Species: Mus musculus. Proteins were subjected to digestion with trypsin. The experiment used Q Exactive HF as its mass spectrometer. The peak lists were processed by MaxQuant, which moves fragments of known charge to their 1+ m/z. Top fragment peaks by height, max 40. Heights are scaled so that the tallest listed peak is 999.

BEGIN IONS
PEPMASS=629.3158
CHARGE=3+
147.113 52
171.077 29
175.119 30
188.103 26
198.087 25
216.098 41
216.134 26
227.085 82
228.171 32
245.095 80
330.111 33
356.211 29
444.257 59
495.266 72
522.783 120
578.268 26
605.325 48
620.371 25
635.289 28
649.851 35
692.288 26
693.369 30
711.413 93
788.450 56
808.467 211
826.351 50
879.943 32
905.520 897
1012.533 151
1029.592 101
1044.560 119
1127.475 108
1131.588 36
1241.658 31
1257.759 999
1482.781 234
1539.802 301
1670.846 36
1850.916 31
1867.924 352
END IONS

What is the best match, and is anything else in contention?
QSMGPSGQAHPPPQTLPR 99%

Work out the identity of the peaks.
- y1, 175.119
- a2, 188.103
- b2-H2O, 198.087
- b2, 216.098
- b3-NH3, 330.111
- y6++, 356.211
- y8-H2O++, 444.257
- PSGQAH internal, 578.268
- y12++, 649.851
- y13++, 693.369
- y6, 711.413
- y7, 808.467
- b9-H2O, 826.351
- y8, 905.520
- y14, 1482.781
- y15, 1539.802
- y16, 1670.846